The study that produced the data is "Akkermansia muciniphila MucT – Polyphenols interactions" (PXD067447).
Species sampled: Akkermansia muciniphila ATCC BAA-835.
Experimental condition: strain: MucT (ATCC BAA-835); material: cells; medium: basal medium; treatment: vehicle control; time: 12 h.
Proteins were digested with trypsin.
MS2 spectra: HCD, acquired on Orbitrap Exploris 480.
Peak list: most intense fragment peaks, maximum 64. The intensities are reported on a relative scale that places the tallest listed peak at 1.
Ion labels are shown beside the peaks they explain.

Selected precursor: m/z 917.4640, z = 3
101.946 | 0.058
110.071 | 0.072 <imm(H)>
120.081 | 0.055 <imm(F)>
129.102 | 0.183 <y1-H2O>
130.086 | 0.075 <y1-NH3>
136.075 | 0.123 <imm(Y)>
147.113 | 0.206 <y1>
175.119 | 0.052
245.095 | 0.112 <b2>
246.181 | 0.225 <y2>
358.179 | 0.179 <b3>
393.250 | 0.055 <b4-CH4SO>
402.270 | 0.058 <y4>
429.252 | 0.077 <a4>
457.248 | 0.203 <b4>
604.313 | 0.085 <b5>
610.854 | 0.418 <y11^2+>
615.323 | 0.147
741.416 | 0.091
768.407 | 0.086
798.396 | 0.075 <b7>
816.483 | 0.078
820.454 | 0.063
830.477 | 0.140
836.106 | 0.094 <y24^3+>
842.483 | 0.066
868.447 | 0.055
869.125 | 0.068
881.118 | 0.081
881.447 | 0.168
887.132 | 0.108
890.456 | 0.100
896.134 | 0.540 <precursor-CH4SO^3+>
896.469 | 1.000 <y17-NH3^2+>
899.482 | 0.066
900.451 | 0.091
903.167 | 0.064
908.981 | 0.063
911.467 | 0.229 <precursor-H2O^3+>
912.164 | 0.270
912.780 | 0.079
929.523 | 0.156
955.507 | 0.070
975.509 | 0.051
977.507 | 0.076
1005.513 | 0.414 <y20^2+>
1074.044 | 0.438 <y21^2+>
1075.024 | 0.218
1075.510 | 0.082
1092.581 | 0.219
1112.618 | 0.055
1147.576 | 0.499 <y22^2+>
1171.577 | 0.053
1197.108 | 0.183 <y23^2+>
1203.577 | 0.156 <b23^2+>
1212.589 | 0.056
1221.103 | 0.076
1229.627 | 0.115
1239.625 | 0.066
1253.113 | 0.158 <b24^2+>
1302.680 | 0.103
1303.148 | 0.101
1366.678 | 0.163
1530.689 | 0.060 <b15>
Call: M[Oxidation]PLVFHGGSGSELSDIREAVSYGVVK
Match probability: 90%
Chemical formula: C121H192N32O39S; Intensity explained: 62%; Backbone bonds with an ion: 11 of 25; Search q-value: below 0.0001; Taxon: Akkermansia muciniphila; Neutral mass: 2749.370 Da; Residues whose order the peaks leave open: M1-P2, G8-D15, I16-Y22